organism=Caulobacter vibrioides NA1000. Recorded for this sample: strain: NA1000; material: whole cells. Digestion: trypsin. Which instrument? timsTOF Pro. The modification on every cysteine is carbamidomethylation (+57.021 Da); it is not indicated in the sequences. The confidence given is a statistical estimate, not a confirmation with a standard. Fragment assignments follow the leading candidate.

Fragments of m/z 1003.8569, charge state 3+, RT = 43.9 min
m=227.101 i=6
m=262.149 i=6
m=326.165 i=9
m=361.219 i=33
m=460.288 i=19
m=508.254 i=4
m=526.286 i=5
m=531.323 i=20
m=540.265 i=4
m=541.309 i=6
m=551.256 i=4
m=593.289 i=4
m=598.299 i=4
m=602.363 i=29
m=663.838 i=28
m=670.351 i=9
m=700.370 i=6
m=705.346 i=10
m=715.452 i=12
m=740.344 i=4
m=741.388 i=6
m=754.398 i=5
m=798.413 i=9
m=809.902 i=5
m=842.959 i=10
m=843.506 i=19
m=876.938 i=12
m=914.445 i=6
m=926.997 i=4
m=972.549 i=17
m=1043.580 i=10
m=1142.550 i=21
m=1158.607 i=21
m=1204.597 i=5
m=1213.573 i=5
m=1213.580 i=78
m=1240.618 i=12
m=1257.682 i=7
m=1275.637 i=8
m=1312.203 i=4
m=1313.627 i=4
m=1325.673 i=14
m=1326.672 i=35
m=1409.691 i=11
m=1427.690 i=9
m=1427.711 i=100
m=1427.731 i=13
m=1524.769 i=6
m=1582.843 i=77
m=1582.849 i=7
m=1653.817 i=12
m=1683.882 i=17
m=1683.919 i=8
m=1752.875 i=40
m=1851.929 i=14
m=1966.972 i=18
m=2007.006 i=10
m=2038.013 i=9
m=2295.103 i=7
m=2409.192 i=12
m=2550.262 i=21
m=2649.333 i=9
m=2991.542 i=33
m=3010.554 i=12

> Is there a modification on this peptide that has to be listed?
No.

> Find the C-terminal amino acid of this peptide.
Residue: arginine (R).

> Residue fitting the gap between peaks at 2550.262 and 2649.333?
The difference is 99.071, which corresponds to valine (V), residue mass 99.068.

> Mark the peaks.
227.101  internal PE
262.149  y2
361.219  y3
460.288  y4
531.323  y5
540.265  internal PEVVD
541.309  b5
602.363  y6
663.838  b13²⁺
670.351  b6
705.346  b14-H2O²⁺
715.452  y7
741.388  b7
798.413  b8
843.506  y8
876.938  b17²⁺
972.549  y9
1043.580  y10
1142.550  b11
1158.607  y11
1204.597  b23²⁺
1213.580  b12
1257.682  y12
1275.637  b25²⁺
1326.672  b13
1409.691  b14-H2O
1427.711  b14
1524.769  b15
1582.843  y15
1653.817  b16
1683.882  y16
1752.875  b17
1851.929  b18
1966.972  b19
2038.013  b20
2295.103  b22
2550.262  b25
2649.333  b26

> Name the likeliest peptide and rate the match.
RLAEAEAGDTQALTPEVVDAEQIAAVVSR (prob. 99%)

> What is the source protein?
Chaperone protein ClpB (clpB, Q9A9T4), residues 512 to 540.